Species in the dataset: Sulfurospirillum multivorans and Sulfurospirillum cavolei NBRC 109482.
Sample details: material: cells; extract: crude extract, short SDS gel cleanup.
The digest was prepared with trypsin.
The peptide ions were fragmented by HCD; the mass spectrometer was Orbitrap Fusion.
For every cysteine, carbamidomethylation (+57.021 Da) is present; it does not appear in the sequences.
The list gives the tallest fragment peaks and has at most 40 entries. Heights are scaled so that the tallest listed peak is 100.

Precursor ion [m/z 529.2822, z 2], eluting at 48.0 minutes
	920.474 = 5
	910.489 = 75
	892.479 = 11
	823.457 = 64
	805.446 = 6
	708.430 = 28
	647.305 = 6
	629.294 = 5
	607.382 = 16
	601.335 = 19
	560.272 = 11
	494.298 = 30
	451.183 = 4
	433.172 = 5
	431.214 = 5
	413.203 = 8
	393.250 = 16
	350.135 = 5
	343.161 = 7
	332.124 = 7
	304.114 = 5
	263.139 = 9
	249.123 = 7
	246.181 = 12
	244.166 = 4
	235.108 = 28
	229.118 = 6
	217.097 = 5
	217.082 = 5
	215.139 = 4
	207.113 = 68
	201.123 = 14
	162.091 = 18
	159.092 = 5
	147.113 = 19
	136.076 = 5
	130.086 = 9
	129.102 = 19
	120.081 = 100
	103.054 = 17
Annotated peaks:
147.113	y1
246.181	y2
393.250	y3
494.298	y4
607.382	y5
708.430	y6
823.457	y7
910.489	y8
235.108	b2
350.135	b3
451.183	b4
129.102	y1-H2O
130.086	y1-NH3
805.446	y7-H2O
892.479	y8-H2O
217.097	b2-H2O
332.124	b3-H2O
433.172	b4-H2O
647.305	b6-H2O
207.113	a2
215.139	TI internal
217.082	DT internal
249.123	TF internal
304.114	SDT internal
431.214	DTIT internal
120.081	F immonium
Best match: FSDTITFVK - very high
PTMs: none
From protein: Bifunctional enzyme IspD/IspF (ispDF, A0AA86ANH2)
Precursor neutral mass: 1056.550 Da